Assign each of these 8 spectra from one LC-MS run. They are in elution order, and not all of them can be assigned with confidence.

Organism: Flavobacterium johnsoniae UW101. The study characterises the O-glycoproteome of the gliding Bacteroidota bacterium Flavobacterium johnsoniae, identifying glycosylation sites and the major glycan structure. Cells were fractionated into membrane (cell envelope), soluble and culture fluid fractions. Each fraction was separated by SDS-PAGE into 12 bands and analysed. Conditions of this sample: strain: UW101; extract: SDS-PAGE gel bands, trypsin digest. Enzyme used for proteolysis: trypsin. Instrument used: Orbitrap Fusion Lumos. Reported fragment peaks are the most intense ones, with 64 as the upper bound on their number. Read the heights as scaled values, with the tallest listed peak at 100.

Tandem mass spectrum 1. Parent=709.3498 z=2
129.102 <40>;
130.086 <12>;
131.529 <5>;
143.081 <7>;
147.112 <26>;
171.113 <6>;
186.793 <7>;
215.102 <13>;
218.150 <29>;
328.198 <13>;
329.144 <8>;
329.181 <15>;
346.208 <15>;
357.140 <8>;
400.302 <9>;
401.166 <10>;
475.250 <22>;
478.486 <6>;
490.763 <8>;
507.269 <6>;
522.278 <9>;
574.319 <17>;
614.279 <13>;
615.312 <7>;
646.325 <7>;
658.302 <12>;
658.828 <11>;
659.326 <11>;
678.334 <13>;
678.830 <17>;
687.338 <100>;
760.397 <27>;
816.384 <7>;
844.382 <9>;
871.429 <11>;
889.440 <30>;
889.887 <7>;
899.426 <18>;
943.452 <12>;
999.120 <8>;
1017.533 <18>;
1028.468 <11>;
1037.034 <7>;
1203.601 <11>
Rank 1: [+26.0157]-TSGEKEWVEQAK - likely, 80%
What each peak is: 147.112 -> y1; 218.150 -> y2; 346.208 -> y3; 475.250 -> y4; 574.319 -> y5; 760.397 -> y6; 889.440 -> y7; 1017.533 -> y8; 1203.601 -> y10; 215.102 -> b2; 401.166 -> b4; 658.302 -> b6; 844.382 -> b7; 943.452 -> b8; 129.102 -> y1-H2O; 130.086 -> y1-NH3; 328.198 -> y3-H2O; 329.181 -> y3-NH3; 871.429 -> y7-H2O; 816.384 -> a7; 329.144 -> int EQA

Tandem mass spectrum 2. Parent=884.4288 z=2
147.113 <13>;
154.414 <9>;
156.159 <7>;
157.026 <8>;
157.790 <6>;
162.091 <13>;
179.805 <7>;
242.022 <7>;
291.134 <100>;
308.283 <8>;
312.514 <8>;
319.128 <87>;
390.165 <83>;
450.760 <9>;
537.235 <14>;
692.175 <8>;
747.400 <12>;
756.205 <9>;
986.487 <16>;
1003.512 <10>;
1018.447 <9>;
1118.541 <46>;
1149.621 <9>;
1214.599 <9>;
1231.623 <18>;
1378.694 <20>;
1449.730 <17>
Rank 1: [+26.0157]-EYAFLDQQNKQTEK - very likely, 90%
What each peak is: 147.113 -> y1; 747.400 -> y6; 1003.512 -> y8; 1118.541 -> y9; 1231.623 -> y10; 1378.694 -> y11; 1449.730 -> y12; 319.128 -> b2; 390.165 -> b3; 537.235 -> b4; 986.487 -> y8-NH3; 1214.599 -> y10-NH3; 291.134 -> a2

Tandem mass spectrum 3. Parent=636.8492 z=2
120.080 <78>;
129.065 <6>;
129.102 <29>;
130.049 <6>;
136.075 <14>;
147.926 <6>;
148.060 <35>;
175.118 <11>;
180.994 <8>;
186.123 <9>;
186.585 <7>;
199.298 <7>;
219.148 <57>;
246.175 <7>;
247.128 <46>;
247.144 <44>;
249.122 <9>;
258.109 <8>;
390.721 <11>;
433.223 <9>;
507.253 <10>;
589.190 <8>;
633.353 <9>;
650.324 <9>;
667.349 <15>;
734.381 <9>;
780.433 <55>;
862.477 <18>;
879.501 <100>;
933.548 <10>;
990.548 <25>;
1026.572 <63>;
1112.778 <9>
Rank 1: KQQAGPGLVFVE - very likely, 90%
What each peak is: 148.060 -> y1; 247.128 -> y2; 667.349 -> b7; 780.433 -> b8; 390.721 -> b8 2+; 879.501 -> b9; 1026.572 -> b10; 130.049 -> y1-H2O; 650.324 -> b7-NH3; 862.477 -> b9-NH3; 129.065 -> int AG; 219.148 -> int VF-CO; 247.144 -> int VF; 120.080 -> immonium F

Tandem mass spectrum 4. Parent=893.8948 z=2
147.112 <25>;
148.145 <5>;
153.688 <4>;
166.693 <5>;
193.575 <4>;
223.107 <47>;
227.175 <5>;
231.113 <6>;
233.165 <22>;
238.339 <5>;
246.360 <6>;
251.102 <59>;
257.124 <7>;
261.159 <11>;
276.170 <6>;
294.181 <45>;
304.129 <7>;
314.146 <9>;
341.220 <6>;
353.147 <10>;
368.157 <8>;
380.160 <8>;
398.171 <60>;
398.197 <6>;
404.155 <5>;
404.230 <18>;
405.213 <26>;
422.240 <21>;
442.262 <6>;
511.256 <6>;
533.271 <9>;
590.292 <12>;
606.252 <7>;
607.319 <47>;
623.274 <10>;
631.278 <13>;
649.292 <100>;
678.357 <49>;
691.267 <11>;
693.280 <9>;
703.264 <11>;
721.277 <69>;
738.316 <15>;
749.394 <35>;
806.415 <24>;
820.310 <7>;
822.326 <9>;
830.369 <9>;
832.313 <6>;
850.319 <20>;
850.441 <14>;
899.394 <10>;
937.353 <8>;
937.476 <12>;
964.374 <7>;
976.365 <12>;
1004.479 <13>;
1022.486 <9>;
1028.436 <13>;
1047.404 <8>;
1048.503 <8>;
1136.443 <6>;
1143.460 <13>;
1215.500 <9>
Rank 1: SYFIADESTAAGQQFK and an aluminium ion in place of three protons (+23.958 Da), position not fixed by the fragments - very likely, 90%
What each peak is: 147.112 -> y1; 294.181 -> y2; 422.240 -> y3; 607.319 -> y5; 678.357 -> y6; 749.394 -> y7; 850.441 -> y8; 937.476 -> y9; 251.102 -> b2; 398.171 -> b3; 511.256 -> b4; 721.277 -> b6; 850.319 -> b7; 937.353 -> b8; 276.170 -> y2-H2O; 404.230 -> y3-H2O; 405.213 -> y3-NH3; 533.271 -> y4-NH3; 590.292 -> y5-NH3; 1048.503 -> y10-H2O; 380.160 -> b3-H2O; 703.264 -> b6-H2O; 832.313 -> b7-H2O; 223.107 -> a2; 693.280 -> a6; 822.326 -> a7; 233.165 -> int FI-CO; 257.124 -> int QQ; 261.159 -> int FI; 314.146 -> int GQQ

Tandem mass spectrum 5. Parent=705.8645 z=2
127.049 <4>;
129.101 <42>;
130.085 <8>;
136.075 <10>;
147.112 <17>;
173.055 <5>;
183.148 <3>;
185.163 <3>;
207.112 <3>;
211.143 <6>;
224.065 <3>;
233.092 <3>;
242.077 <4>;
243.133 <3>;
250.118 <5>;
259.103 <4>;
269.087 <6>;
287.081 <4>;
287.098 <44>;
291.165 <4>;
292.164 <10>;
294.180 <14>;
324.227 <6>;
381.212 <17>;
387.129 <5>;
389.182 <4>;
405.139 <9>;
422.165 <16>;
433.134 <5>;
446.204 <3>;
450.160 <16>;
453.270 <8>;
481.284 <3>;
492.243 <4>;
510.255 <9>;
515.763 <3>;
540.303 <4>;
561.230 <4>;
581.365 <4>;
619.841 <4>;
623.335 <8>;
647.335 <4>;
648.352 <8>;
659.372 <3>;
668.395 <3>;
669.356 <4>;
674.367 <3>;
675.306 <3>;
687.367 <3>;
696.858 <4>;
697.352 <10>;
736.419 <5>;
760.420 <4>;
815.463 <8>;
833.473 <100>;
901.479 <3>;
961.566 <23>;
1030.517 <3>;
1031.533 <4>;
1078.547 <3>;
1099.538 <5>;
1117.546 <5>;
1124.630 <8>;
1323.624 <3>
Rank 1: N[+0.9840]GNYKPLLESFK - near certain, 99%
What each peak is: 147.112 -> y1; 294.180 -> y2; 381.212 -> y3; 510.255 -> y4; 623.335 -> y5; 736.419 -> y6; 833.473 -> y7; 961.566 -> y8; 481.284 -> y8 2+; 1124.630 -> y9; 619.841 -> y10 2+; 648.352 -> y11 2+; 173.055 -> b2; 287.098 -> b3; 450.160 -> b4; 675.306 -> b6; 901.479 -> b8; 1030.517 -> b9; 515.763 -> b9 2+; 1117.546 -> b10; 129.101 -> y1-H2O; 130.085 -> y1-NH3; 492.243 -> y4-H2O; 815.463 -> y7-H2O; 269.087 -> b3-H2O; 433.134 -> b4-NH3; 561.230 -> b5-NH3; 1099.538 -> b10-H2O; 259.103 -> a3; 422.165 -> a4; 696.858 -> parent-H2O 2+; 697.352 -> parent-NH3 2+; 183.148 -> int PL-CO; 211.143 -> int PL; 243.133 -> int LE; 292.164 -> int YK; 324.227 -> int PLL; 453.270 -> int PLLE; 540.303 -> int PLLES; 687.367 -> int PLLESF; 136.075 -> immonium Y

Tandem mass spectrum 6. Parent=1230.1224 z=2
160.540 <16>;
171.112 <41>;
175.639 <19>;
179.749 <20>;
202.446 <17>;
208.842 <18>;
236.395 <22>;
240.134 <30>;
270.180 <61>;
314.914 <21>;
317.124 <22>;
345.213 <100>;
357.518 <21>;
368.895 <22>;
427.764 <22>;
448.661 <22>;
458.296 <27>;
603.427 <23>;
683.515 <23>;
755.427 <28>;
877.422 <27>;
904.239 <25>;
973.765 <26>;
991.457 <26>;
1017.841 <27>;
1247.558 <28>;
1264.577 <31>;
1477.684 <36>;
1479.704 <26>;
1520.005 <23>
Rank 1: VAVVEKENLGGVC[+57.0215]LNW[+15.9949]GC[+57.0215]IPTK - toss-up, 40%
What each peak is: 345.213 -> y3; 458.296 -> y4; 877.422 -> y7; 991.457 -> y8; 1264.577 -> y10; 1477.684 -> y13; 171.112 -> b2; 270.180 -> b3; 755.427 -> b7; 1247.558 -> y10-NH3; 317.124 -> int NW[+15.9949]

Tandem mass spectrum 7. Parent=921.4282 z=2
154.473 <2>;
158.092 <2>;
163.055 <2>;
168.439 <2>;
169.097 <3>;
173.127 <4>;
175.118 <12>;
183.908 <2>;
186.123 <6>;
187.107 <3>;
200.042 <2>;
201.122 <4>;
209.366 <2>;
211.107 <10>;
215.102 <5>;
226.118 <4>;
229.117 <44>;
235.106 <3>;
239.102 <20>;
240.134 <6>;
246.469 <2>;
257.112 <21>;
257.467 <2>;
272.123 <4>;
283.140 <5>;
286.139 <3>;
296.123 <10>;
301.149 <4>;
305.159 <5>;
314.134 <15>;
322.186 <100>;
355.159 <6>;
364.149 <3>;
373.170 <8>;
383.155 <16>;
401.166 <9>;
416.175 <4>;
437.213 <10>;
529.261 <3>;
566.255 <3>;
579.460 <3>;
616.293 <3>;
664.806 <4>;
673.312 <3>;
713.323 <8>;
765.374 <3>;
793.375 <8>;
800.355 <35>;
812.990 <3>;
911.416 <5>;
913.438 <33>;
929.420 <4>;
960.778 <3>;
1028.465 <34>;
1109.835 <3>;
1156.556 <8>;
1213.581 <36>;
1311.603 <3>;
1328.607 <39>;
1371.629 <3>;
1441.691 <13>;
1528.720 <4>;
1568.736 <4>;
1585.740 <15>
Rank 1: [+42.0106]-DVGSIDGKDISFEDFR - likely, 80%
What each peak is: 175.118 -> y1; 322.186 -> y2; 437.213 -> y3; 566.255 -> y4; 713.323 -> y5; 800.355 -> y6; 913.438 -> y7; 1028.465 -> y8; 1156.556 -> y9; 1213.581 -> y10; 1328.607 -> y11; 664.806 -> y11 2+; 1441.691 -> y12; 1528.720 -> y13; 1585.740 -> y14; 793.375 -> y14 2+; 257.112 -> b2; 314.134 -> b3; 401.166 -> b4; 929.420 -> b9; 158.092 -> y1-NH3; 305.159 -> y2-NH3; 239.102 -> b2-H2O; 296.123 -> b3-H2O; 383.155 -> b4-H2O; 911.416 -> b9-H2O; 229.117 -> a2; 286.139 -> a3; 373.170 -> a4; 173.127 -> int SI-CO; 186.123 -> int GK; 201.122 -> int SI; 235.106 -> int SF; 301.149 -> int DGK; 364.149 -> int SFE; 416.175 -> int DGKD

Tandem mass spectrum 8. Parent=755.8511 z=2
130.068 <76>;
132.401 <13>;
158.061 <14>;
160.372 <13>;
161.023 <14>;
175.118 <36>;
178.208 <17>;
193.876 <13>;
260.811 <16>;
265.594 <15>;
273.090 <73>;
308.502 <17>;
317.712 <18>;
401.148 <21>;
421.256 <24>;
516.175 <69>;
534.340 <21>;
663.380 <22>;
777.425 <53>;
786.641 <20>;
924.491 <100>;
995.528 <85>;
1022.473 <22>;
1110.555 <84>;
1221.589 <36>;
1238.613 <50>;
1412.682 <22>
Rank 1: [+26.0157]-MDQDAFNEIFVR - very likely, 90%
What each peak is: 175.118 -> y1; 421.256 -> y3; 534.340 -> y4; 663.380 -> y5; 777.425 -> y6; 924.491 -> y7; 995.528 -> y8; 1110.555 -> y9; 1238.613 -> y10; 158.061 -> b1; 273.090 -> b2; 401.148 -> b3; 516.175 -> b4; 1221.589 -> y10-NH3; 130.068 -> a1